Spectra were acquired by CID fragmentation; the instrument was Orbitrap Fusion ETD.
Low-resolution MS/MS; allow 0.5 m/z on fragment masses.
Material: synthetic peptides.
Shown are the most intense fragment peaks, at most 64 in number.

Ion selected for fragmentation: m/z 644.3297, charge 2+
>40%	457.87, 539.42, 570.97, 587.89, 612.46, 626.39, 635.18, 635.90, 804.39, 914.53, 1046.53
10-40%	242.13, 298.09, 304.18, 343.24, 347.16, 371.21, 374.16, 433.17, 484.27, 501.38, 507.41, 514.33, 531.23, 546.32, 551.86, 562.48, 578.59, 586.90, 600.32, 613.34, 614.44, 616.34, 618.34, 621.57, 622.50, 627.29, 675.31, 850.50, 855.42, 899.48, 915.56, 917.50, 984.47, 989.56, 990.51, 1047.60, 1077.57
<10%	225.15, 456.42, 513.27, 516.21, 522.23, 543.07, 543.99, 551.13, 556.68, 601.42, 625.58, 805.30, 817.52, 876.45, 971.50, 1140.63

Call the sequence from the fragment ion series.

A precursor at m/z 644.3297 with charge 2+ means a neutral mass of 1286.645 Da.

y ladder (C-terminus first), start = water + proton (19.018):
y2 304.18: +285.16 = possibly E + R, or V + W
y3 433.17: +128.99 = E
y4 546.32: +113.15 = L/I
y5 675.31: +128.99 = E
y6 804.39: +129.08 = E
y7 917.50: +113.11 = L/I
y8 1046.53: +129.03 = E
The gap from the last y ion to the whole peptide (MH+) is 241.12, which corresponds to possibly K/Q + L/I

Series: b; read from: N-terminus; start: a proton (1.007):
b2 242.13: +241.12 = possibly K/Q + L/I
b3 371.21: +129.08 = E
b4 484.27: +113.06 = L/I
b(n) 855.42: +371.15 = residues not identified by this step
b(n) 984.47: +129.05 = E
b(n) 1140.63: +156.16 = R
Step from the last b ion to MH+ less water: 129.01 = E

Combined: (241.12 Da)ELEELERE. These steps give only the mass of each gap. I and L are not distinguished.

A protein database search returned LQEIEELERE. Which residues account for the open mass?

LQ weighs 241.143, for the gap of 241.12.
Calculated mass 1286.635 Da; observed 1286.645 Da.

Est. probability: 0.99
Assigned peaks: 635.18 = parent-H2O++, 1046.53 = y8+, 570.97 = b9++, 804.39 = y6+, 587.89 = y9++, 917.50 = y7+, 371.21 = b3+, 242.13 = b2+, 675.31 = y5+, 1047.60 = y8+ M+1, 433.17 = y3+, 484.27 = b4+, 546.32 = y4+, 304.18 = y2+, 984.47 = b8+, 855.42 = b7+, 899.48 = y7-H2O+, 343.24 = a3+, 805.30 = y6+ M+1, 225.15 = b2-NH3+, 1140.63 = b9+